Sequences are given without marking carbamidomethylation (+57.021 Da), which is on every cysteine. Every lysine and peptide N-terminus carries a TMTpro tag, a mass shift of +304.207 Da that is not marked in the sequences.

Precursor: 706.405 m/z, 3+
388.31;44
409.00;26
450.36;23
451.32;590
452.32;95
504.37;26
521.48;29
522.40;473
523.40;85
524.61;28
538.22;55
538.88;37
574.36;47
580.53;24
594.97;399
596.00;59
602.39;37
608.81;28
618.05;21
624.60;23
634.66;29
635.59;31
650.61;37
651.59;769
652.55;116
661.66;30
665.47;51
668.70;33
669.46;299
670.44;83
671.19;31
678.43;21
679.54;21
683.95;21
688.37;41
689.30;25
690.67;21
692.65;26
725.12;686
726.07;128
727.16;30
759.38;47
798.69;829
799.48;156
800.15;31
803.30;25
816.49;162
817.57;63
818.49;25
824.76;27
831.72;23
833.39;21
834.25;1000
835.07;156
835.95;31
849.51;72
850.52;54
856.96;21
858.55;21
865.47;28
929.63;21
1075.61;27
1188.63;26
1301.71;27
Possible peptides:
- YFYAPELLFFAK (confident, 99%)
Elemental formula: C95[13C]14H155N15[15N]4O23 | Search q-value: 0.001 | Protein match: Albumin (ALB, P02768) | Location: 172-183 | Organism: Homo sapiens | Observed mass: 2116.193 Da | Peptide ends: one end was not made by the enzyme
Assignments:
388.31;44 <n/a>
409.00;26 <n/a>
450.36;23 <n/a>
451.32;590 <y1+>
452.32;95 <y1+ M+1>
504.37;26 <y2-H2O+>
521.48;29 <n/a>
522.40;473 <y2+>
523.40;85 <y2+ M+1>
524.61;28 <n/a>
538.22;55 <n/a>
538.88;37 <n/a>
574.36;47 <n/a>
580.53;24 <n/a>
594.97;399 <b7++>
596.00;59 <n/a>
602.39;37 <n/a>
608.81;28 <n/a>
618.05;21 <n/a>
624.60;23 <n/a>
634.66;29 <n/a>
635.59;31 <n/a>
650.61;37 <n/a>
651.59;769 <b8++>
652.55;116 <n/a>
661.66;30 <n/a>
665.47;51 <n/a>
668.70;33 <n/a>
669.46;299 <y3+>
670.44;83 <n/a>
671.19;31 <n/a>
678.43;21 <n/a>
679.54;21 <n/a>
683.95;21 <n/a>
688.37;41 <n/a>
689.30;25 <n/a>
690.67;21 <n/a>
692.65;26 <n/a>
725.12;686 <b9++>
726.07;128 <n/a>
727.16;30 <n/a>
759.38;47 <n/a>
798.69;829 <b10++>
799.48;156 <n/a>
800.15;31 <n/a>
803.30;25 <n/a>
816.49;162 <y4+>
817.57;63 <y4+ M+1>
818.49;25 <n/a>
824.76;27 <n/a>
831.72;23 <n/a>
833.39;21 <n/a>
834.25;1000 <b11++>
835.07;156 <n/a>
835.95;31 <n/a>
849.51;72 <b4+>
850.52;54 <n/a>
856.96;21 <n/a>
858.55;21 <n/a>
865.47;28 <n/a>
929.63;21 <y5+>
1075.61;27 <b6+>
1188.63;26 <b7+>
1301.71;27 <b8+>

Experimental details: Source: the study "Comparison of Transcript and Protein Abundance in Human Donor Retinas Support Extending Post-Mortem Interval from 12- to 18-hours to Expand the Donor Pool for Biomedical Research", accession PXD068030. Taxonomy: Homo sapiens. Experimental condition: material: retina (macular punch inferior to fovea); mixed in multiplex: post-mortem interval 12 h and 18 h, 7 donors; fraction: high pH fraction 40% acetonitrile. Digestion of the proteins employed trypsin. Tandem mass spectra were obtained on Orbitrap Eclipse by means of CID fragmentation. Fragment masses are of low resolution, good to about 0.5 m/z.